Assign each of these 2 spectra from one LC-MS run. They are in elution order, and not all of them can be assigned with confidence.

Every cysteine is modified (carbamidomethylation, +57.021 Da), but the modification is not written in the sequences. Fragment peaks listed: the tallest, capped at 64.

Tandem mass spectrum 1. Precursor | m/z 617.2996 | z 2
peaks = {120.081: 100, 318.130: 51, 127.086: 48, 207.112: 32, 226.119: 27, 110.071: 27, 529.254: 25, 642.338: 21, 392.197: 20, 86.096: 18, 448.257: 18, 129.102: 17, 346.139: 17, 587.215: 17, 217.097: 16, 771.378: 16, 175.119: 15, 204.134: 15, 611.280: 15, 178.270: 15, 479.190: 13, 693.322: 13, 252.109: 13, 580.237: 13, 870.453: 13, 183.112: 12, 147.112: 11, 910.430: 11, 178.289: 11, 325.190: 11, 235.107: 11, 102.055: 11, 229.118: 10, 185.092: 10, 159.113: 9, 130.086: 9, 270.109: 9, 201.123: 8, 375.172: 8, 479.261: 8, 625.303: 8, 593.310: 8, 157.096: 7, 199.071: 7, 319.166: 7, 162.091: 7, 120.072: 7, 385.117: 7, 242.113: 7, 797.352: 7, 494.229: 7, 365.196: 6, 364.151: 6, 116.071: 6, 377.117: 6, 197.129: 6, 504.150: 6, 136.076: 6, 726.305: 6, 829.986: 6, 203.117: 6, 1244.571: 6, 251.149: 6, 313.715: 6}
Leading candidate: FSEVELHNMK
P(correct): 99%
Calculated mass: 1232.5860 Da | Matched intensity: 44% | Protein's organism: Homo sapiens | Specificity: one end was not made by the enzyme
Peak identities:
147.112 y1
392.197 y3
529.254 y4
642.338 y5
771.378 y6
870.453 y7
235.107 b2
364.151 b3
129.102 y1-H2O
130.086 y1-NH3
375.172 y3-NH3
625.303 y5-NH3
217.097 b2-H2O
346.139 b3-H2O
207.112 a2
479.261 int VELH
86.096 imm L/I
102.055 imm E
110.071 imm H
120.081 imm F

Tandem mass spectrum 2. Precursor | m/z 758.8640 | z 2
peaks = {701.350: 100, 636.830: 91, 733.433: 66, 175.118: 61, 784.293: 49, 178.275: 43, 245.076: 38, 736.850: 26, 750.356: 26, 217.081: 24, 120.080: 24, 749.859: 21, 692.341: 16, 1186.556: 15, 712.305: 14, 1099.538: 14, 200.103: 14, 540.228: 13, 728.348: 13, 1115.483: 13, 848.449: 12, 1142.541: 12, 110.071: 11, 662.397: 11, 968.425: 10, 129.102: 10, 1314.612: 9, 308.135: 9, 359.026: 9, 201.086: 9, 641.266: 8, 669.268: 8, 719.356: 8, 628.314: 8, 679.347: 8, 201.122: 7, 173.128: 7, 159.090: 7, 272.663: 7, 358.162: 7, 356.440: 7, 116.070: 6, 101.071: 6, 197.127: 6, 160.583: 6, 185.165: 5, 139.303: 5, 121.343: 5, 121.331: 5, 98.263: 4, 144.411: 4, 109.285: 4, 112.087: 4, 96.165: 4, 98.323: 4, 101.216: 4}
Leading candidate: unidentified

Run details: Taxonomy: Homo sapiens. Conditioned media from leader and follower cultures; label-free LC-MS/MS proteomics on Orbitrap Fusion Lumos, searched against human UniProtKB/Swiss-Prot. Sample details: material: conditioned medium; strain: follower subpopulation. For digestion, trypsin was used. Mass spectrometer Thermo Orbitrap Fusion Lumos Tribrid, fragmentation HCD.